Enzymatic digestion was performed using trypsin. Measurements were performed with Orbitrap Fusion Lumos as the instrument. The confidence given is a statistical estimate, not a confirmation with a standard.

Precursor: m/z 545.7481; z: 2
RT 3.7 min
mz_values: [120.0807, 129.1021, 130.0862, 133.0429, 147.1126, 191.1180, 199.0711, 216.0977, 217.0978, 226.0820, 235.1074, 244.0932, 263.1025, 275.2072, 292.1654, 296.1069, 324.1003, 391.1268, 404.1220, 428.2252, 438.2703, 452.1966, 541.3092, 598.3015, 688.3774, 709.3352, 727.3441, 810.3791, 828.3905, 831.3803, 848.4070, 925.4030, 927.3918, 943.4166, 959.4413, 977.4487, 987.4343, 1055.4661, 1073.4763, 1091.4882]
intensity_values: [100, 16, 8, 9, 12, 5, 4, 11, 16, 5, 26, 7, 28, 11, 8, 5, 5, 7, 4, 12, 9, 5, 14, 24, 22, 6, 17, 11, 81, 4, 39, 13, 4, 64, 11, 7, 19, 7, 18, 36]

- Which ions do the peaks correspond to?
  147.1126 -> y1, 275.2072 -> y2, 438.2703 -> y3, 598.3015 -> y4, 727.3441 -> y5, 828.3905 -> y6, 943.4166 -> y7, 263.1025 -> b2, 129.1021 -> y1-H2O, 130.0862 -> y1-NH3, 709.3352 -> y5-H2O, 810.3791 -> y6-H2O, 925.4030 -> y7-H2O, 235.1074 -> a2, 292.1654 -> int YK, 296.1069 -> int C(+57.02)Y-CO, 324.1003 -> int C(+57.02)Y, 391.1268 -> int TEC(+57.02), 452.1966 -> int C(+57.02)YK, 120.0807 -> imm F, 133.0429 -> imm C(cam)

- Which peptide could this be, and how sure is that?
  FDTEC(+57.02)YKK (secure, 99%)

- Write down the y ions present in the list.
  y1, y2, y3, y4, y5, y6 and y7.

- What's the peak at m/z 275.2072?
  The identity of the m/z 275.2072 peak is y2: the last 2 residues (KK), charge 1+.

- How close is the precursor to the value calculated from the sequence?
  Using the theoretical m/z of 545.7473, one obtains an error of +1.4 ppm.

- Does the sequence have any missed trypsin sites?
  The count is 1, after K7.